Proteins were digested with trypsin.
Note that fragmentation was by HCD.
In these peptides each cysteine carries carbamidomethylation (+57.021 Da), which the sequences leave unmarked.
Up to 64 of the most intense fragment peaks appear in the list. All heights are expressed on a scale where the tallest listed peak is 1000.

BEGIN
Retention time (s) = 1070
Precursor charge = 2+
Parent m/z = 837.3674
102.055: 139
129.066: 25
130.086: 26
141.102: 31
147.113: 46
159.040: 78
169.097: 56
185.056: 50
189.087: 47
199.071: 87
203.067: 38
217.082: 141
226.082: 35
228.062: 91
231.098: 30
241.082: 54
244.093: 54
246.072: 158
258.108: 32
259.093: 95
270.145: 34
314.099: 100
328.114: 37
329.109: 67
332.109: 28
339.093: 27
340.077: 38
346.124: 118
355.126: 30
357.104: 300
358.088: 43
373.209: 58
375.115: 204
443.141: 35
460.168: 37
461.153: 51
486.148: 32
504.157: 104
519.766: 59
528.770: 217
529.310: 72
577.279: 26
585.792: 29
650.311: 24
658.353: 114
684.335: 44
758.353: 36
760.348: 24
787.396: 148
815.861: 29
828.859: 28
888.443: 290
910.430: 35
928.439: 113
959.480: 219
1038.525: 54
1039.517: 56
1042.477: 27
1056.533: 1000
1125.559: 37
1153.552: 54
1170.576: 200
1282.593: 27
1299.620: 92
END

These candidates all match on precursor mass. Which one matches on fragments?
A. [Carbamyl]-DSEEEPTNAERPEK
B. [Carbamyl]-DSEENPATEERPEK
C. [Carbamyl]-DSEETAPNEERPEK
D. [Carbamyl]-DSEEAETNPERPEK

The answer is [Carbamyl]-DSEENPATEERPEK, option B.

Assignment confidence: 99%
Fragment assignments: 147.113 y1, 373.209 y3, 529.310 y4, 658.353 y5, 787.396 y6, 888.443 y7, 959.480 y8, 1056.533 y9, 528.770 y9++, 1170.576 y10, 585.792 y10++, 1299.620 y11, 650.311 y11++, 758.353 y13++, 159.040 b1, 246.072 b2, 375.115 b3, 504.157 b4, 130.086 y1-NH3, 1038.525 y9-H2O, 519.766 y9-H2O++, 1153.552 y10-NH3, 577.279 y10-NH3++, 1282.593 y11-NH3, 228.062 b2-H2O, 357.104 b3-H2O, 486.148 b4-H2O, 828.859 p-NH3++, 141.102 PA-CO internal, 169.097 PA internal, 189.087 SE-CO internal, 199.071 SE-H2O internal, 217.082 SE internal, 226.082 EN-H2O internal, 231.098 TE internal, 241.082 EE-H2O internal, 244.093 EN internal, 259.093 EE internal, 270.145 PAT internal, 328.114 SEE-H2O internal, 346.124 SEE internal, 460.168 SEEN internal, 684.335 PATEER internal, 102.055 imm(E)